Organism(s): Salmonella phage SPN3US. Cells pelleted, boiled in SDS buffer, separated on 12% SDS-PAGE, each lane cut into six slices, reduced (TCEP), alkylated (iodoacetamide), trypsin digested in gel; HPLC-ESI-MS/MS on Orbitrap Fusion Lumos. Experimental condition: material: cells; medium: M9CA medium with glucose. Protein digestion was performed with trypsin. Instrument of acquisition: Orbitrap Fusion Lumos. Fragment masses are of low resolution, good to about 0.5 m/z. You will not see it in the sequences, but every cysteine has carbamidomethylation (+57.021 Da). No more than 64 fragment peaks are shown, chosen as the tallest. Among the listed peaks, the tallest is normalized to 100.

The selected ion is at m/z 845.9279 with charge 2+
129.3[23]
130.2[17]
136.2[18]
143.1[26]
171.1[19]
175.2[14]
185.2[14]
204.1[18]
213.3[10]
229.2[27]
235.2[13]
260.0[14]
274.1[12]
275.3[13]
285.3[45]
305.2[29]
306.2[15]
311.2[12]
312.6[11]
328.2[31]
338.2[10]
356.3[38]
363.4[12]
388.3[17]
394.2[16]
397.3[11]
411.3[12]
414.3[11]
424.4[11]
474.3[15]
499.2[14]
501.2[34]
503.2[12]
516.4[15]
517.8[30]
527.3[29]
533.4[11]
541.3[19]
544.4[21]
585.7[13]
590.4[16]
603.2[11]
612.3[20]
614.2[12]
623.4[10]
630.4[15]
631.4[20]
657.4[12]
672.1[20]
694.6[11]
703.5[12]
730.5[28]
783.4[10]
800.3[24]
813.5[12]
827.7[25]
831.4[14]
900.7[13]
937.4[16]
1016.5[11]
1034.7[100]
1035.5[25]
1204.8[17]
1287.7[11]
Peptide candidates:
1. GLNAMGIPHQMHVTGK, probability 99%
Precursor error: -1.8 ppm
Explained intensity: 45%
Cleavages seen: 12 of 15
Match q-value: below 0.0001
Measured neutral mass: 1689.841 Da
Order not fixed by the main ion series: G1-L2, Q10-M11, G15-K16
Interpreted peaks:
1034.7 y(9)
285.3 b(3)
356.3 b(4)
328.2 a(4)
517.8 y(9)++
527.3 b(6)-NH3
305.2 y(3)
143.1 a(2)
1035.5 y(9) isotope
800.3 y(7)
544.4 b(6)
541.3 y(5)
171.1 b(2)
204.1 y(2)
1204.8 y(11)
937.4 y(8)
657.4 b(7)
1016.5 y(9)-H2O
1287.7 b(12)
783.4 y(7)-NH3
338.2 b(4)-H2O